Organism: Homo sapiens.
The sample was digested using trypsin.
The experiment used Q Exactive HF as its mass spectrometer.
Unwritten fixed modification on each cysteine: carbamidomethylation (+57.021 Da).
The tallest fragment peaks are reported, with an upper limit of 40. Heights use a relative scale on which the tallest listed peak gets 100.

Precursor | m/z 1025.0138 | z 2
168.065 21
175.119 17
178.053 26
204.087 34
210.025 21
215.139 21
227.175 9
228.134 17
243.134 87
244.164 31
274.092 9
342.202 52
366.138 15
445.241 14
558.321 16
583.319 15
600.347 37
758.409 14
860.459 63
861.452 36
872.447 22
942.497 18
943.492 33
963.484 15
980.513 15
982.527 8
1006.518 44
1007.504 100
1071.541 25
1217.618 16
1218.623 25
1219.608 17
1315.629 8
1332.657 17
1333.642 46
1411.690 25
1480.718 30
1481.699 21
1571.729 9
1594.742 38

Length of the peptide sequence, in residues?
18 residues in total.

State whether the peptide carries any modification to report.
Yes. What should be reported: deamidation on Q13.

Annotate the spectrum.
[(244.164, "y2 +PK"), (445.241, "y4 +SN"), (558.321, "y5 +L"), (758.409, "y7 +AQ(deam)"), (872.447, "y8 +N"), (943.492, "y9 +A"), (1071.541, "y10 +Q"), (1218.623, "y11 +F"), (1333.642, "y12 +D"), (1480.718, "y13 +F"), (1594.742, "y14 +N"), (243.134, "b2 +LE"), (342.202, "b3 +V"), (1315.629, "y12-18"), (215.139, "a2"), (228.134, "LN internal")]

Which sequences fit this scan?
LEVLNFDFQANAQ(deam)LSNPK, very likely

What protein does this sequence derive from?
Apolipoprotein B-100 (APOB, P04114), residues 2801 to 2818.

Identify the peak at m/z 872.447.
At m/z 872.447 the ion is y8, which denotes the last 8 residues (NAQLSNPK), charge 1+.

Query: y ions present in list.
y2, y4, y5, y7, y8, y9, y10, y11, y12, y13 and y14.

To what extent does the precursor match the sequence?
Theoretical m/z = 1025.0180, thus error = -4.1 ppm.